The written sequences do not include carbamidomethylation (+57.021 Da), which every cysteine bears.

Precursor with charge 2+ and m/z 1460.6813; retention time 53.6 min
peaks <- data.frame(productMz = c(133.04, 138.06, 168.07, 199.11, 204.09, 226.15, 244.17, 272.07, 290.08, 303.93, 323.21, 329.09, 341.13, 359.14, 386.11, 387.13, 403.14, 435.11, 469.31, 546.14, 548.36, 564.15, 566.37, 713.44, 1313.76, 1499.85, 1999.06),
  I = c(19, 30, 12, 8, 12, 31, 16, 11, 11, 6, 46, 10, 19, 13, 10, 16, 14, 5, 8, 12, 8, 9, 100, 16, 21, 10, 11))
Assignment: ECGGCPTCPECLSVGPSVFIFPPKPK
Probability correct: 90%
Other possibilities: nothing close
Molecular formula: C128H198N32O38S4
Calculated monoisotopic mass: 2919.3428 Da
Share of listed intensity explained: 83%
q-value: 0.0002
Observed mass: 2919.348 Da
What each peak is: y(2) = 244.17 | y(4) = 469.31 | y(5) = 566.37 | y(6) = 713.44 | y(12) = 1313.76 | y(14) = 1499.85 | y(18) = 1999.06 | b(2) = 290.08 | b(5) = 564.15 | y(2)-H2O = 226.15 | b(2)-H2O = 272.07 | b(3)-H2O = 329.09 | b(4)-H2O = 386.11 | b(5)-H2O = 546.14 | internal PT = 199.11 | internal PPK = 323.21 | internal CPT-H2O = 341.13 | internal CPT = 359.14 | internal CPE = 387.13 | internal CGGC = 435.11 | immonium C(cam) = 133.04

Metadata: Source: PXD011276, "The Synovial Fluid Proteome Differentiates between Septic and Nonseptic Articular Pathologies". The sample comes from Equus caballus. Synovial fluid treated with hyaluronidase, low-abundance proteins enriched with ProteoMiner beads, on-bead trypsin digestion with RapiGest; nano-LC C18 2 h gradient, Q Exactive HF positive DDA top12 HCD; Progenesis QI label-free quantification. Digestion enzyme: trypsin.